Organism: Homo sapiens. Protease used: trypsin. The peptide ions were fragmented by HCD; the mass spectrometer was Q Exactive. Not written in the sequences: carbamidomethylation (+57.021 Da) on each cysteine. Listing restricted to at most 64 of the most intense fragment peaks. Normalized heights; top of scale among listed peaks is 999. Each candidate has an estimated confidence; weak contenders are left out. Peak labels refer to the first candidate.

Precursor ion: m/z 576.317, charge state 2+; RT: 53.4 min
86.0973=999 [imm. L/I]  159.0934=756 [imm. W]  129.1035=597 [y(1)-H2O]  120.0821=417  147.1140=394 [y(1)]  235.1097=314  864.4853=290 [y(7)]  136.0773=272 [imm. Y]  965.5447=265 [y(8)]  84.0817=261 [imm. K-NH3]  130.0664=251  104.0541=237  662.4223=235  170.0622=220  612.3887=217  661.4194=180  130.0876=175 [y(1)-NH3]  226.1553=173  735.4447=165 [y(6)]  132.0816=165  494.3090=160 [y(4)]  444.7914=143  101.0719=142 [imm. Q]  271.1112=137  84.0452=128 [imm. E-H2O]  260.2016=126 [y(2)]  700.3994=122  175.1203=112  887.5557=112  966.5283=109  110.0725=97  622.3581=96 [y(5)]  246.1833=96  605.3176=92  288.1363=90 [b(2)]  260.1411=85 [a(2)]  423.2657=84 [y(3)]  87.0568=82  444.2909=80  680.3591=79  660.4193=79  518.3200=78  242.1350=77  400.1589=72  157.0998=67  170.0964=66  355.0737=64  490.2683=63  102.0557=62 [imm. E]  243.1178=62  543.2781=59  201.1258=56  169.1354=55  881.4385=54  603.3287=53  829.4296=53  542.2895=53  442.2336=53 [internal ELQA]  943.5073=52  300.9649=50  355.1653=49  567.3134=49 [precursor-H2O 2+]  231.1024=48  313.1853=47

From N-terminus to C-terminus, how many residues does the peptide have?
It has 9 residues.

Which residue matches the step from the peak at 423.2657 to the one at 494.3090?
The peaks are 71.0433 apart, matching alanine (A) with residue mass 71.0371.

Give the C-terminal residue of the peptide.
Lysine (K).

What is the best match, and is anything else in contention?
WTELQAYIK
Certainty: very strong